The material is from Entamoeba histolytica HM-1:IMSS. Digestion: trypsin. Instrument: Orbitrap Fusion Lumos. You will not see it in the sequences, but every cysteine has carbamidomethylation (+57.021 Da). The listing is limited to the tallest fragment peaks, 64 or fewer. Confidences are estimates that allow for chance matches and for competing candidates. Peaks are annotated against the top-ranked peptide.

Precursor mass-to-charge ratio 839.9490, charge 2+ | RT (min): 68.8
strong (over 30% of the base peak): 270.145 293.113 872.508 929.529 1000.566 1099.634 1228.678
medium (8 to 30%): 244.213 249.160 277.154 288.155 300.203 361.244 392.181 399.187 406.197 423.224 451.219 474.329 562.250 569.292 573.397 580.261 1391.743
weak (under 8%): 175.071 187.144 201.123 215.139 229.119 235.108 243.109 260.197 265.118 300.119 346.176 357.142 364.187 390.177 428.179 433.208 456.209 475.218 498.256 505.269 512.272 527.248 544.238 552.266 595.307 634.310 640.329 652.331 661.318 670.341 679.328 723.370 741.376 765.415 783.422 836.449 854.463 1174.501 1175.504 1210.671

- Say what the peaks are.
    175.071 b2
  187.144 int. IT-CO
  201.123 int. SL
  215.139 int. IT
  229.119 int. EV
  249.160 int. LY-CO
  260.197 y2
  265.118 int. YE-CO
  270.145 b3-H2O
  277.154 int. LY
  288.155 b3
  293.113 int. YE
  300.119 int. PSD
  346.176 int. SLY-H2O
  357.142 int. GPSD
  361.244 y3
  364.187 int. SLY
  392.181 int. YEV
  399.187 int. PSDV
  406.197 int. LYE
  423.224 a4
  433.208 b4-H2O
  451.219 b4
  474.329 y4
  505.269 int. LYEV
  512.272 int. PSDVI
  552.266 a5
  562.250 b5-H2O
  573.397 y5
  580.261 b5
  661.318 b6-H2O
  679.328 b6
  872.508 y8
  929.529 y9
  1000.566 y10
  1099.634 y11
  1210.671 y12-H2O
  1228.678 y12
  1391.743 y13

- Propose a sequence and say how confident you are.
  SSLYEVAGPSDVITLK
Posterior probability: 0.99